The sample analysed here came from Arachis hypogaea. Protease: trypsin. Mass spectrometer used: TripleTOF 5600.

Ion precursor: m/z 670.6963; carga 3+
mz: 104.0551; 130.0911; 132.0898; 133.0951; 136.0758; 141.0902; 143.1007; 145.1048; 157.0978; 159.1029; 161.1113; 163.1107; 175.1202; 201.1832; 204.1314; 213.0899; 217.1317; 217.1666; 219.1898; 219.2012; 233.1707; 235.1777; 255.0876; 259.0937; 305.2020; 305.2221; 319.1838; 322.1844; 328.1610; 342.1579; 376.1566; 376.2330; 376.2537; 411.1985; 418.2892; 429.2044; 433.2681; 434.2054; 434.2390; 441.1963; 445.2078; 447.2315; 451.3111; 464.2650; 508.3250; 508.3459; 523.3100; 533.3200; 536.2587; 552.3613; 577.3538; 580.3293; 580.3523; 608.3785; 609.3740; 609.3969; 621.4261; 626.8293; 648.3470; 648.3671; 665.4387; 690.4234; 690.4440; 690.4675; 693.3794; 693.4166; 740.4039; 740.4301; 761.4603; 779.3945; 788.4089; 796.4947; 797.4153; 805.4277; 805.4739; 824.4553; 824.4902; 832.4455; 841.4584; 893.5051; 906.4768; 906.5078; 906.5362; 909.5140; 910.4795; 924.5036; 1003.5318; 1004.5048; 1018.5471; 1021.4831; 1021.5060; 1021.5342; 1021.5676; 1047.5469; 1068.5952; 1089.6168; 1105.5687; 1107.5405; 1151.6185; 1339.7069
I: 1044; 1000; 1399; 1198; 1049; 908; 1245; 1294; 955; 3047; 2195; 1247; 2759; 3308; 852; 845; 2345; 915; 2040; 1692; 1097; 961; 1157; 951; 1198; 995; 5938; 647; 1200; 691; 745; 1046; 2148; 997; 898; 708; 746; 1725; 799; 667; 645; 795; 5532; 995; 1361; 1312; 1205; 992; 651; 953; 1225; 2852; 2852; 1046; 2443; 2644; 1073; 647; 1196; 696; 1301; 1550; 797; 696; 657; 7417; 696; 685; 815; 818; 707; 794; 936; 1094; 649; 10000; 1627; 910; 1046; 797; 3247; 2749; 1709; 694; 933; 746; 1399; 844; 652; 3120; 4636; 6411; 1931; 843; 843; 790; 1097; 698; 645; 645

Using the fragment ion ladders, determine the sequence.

The precursor ion (m/z 670.6963, charge 3+) has a neutral mass of 2009.067 Da.

Reading from the C-terminal end, the y series starts at water plus a proton (19.018):
y1 451.3111: +432.2933 = K(+304.21)
y2 552.3613: +101.0502 = T
y3 609.3969: +57.0356 = G
y4 740.4301: +131.0332 = M
y5 841.4584: +101.0283 = T
What remains between the final y ion and the whole peptide (MH+)? 1168.62 = an unassigned stretch

b series, N-terminal residue first, counted from a proton (1.007):
b1 376.2537: +375.2464 = A with the terminal +304.21
b2 523.3100: +147.0563 = F
b3 580.3293: +57.0193 = G
b4 693.4166: +113.0873 = L/I
b5 824.4553: +131.0387 = M
b7 1068.5952: +244.1399 = a gap, perhaps F + P, or L/I + M

Joining the ladders at b 1068.5952 and y 841.4584: 101.03 = T

That gives [+304.2054]-AFGLM(244.1399 Da)TTMGTK[+304.2054]; these steps do not settle the rest. L is written for L/I.

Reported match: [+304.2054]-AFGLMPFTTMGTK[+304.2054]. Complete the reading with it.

PF weighs 244.121, for the gap of 244.1399.
Peptide mass: 2009.094 Da (calculated).

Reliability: 99%
Peaks accounted for:
y1 451.3111
y2 552.3613
y3 609.3969
y3++ 305.2020
y4 740.4301
y5 841.4584
b1 376.2537
b2 523.3100
b3 580.3293
b4 693.4166
b5 824.4553
b7 1068.5952
y6-H2O 924.5036
b8-H2O 1151.6185
M immonium 104.0551